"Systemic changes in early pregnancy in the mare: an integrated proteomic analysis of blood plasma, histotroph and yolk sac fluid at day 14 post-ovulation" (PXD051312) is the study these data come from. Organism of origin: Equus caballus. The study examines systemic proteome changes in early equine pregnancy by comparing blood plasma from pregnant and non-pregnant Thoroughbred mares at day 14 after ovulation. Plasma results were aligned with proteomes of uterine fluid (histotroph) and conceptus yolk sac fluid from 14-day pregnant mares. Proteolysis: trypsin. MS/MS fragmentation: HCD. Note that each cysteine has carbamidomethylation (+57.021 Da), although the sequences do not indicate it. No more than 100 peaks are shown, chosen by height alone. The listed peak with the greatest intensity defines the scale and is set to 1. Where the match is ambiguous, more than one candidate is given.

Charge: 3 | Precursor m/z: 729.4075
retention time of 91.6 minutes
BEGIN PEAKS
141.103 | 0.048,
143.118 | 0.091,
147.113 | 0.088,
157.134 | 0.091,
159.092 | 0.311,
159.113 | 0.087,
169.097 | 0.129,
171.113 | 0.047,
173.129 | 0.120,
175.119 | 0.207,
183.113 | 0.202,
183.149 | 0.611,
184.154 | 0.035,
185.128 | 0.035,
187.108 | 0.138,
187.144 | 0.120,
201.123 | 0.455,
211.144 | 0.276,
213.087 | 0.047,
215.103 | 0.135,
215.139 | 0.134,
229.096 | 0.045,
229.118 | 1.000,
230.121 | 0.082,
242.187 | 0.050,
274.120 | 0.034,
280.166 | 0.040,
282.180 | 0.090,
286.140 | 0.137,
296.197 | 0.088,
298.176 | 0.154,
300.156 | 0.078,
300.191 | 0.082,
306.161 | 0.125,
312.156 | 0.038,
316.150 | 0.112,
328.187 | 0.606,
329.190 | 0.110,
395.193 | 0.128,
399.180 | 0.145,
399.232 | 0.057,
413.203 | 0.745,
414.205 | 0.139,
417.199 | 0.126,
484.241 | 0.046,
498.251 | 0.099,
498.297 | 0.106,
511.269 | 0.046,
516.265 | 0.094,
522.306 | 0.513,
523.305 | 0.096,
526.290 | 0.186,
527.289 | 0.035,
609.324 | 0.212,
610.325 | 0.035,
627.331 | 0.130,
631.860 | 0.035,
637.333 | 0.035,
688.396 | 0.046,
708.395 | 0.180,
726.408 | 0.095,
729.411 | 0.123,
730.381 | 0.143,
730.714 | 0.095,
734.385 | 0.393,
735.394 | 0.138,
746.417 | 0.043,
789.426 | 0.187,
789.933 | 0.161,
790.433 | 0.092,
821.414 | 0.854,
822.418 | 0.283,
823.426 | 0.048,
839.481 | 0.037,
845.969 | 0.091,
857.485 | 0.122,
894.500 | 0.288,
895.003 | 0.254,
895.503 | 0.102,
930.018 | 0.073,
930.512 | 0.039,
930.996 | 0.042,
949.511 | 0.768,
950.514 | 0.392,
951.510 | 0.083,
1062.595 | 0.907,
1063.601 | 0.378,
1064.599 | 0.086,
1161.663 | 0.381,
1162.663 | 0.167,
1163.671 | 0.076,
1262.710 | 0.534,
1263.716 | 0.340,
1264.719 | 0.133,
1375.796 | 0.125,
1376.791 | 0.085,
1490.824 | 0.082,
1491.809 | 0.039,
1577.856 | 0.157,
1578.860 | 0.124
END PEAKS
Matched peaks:
m/z 229.118: b(2)
m/z 1062.595: y(9)
m/z 821.414: y(7)
m/z 949.511: y(8)
m/z 413.203: internal PISD
m/z 183.149: internal PI-CO
m/z 328.187: b(3)
m/z 1262.710: y(11)
m/z 522.306: y(4)
m/z 201.123: a(2)
m/z 734.385: y(6)
m/z 950.514: y(8) iso1
m/z 1161.663: y(10)
m/z 1063.601: y(9) iso1
m/z 1263.716: y(11) iso1
m/z 894.500: y(16) 2+
m/z 822.418: y(7) iso1
m/z 211.144: internal PI
m/z 895.003: y(16) 2+ iso1
m/z 175.119: y(1)
m/z 789.426: y(14) 2+
m/z 526.290: internal PISDI
m/z 1162.663: y(10) iso1
m/z 789.933: y(14) 2+ iso1
m/z 1577.856: y(14)
m/z 298.176: internal PIS
m/z 414.205: internal PISD iso1
m/z 187.108: internal DV-CO
m/z 735.394: y(6) iso1
m/z 286.140: internal DVA
m/z 215.103: internal DV
m/z 215.139: internal IT
m/z 1264.719: y(11) iso2
m/z 627.331: internal PISDIT
m/z 169.097: internal AP
m/z 417.199: internal SDIT
m/z 1375.796: y(12)
m/z 1578.860: y(14) iso1
m/z 729.411: prec 3+
m/z 187.144: internal IT-CO
m/z 316.150: internal ISD
m/z 329.190: b(3) iso1
m/z 895.503: y(16) 2+ iso2
m/z 523.305: y(4) iso1
m/z 790.433: y(14) 2+ iso2
m/z 143.118: internal VA-CO
m/z 845.969: y(15) 2+
m/z 282.180: internal API
m/z 1064.599: y(9) iso2
m/z 1376.791: y(12) iso1
m/z 951.510: y(8) iso2
m/z 300.191: a(3)
m/z 1490.824: y(13)
m/z 230.121: b(2) iso1
m/z 1163.671: y(10) iso2
m/z 930.018: y(17) 2+
m/z 242.187: internal IK
m/z 823.426: y(7) iso2
m/z 141.103: internal AP-CO
m/z 213.087: internal PD
m/z 171.113: internal VA
m/z 688.396: y(12) 2+
m/z 280.166: internal PIS-H2O
m/z 930.512: y(17) 2+ iso1
m/z 527.289: internal PISDI iso1
m/z 637.333: y(5)
m/z 631.860: y(11) 2+
m/z 184.154: internal PI-CO iso1
Putative peptide: LDVAPISDITVIKSPDTFVR (0.99)
Chemical formula: C99H164N24O31
Calculated mass: 2185.1994 Da
Precursor mass error: +0.6 ppm
Share of listed intensity explained: 83%
Bonds covered: 16 of 19
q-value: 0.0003
Precursor neutral mass: 2185.201 Da